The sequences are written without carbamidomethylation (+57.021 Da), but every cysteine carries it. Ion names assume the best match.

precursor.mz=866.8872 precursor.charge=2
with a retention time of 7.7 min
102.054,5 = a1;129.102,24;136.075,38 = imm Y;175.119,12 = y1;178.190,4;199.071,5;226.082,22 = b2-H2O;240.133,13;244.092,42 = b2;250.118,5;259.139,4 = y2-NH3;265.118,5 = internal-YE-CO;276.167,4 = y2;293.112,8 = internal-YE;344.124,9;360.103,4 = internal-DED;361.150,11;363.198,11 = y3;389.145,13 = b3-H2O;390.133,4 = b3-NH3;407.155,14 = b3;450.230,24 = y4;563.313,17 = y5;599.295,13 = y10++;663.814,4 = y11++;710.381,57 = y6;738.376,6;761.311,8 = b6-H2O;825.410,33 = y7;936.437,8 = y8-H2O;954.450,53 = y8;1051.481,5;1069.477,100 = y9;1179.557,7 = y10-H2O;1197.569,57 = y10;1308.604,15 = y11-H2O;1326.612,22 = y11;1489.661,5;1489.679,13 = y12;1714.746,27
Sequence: ENYEKDEDFLSSTR (99%)
PTMs: none
Theoretical neutral mass: 1731.7588 Da
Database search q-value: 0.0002

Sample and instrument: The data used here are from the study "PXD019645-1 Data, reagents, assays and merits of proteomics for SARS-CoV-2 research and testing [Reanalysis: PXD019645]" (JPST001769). The sample was digested using trypsin. MS instrument: Orbitrap Fusion Lumos.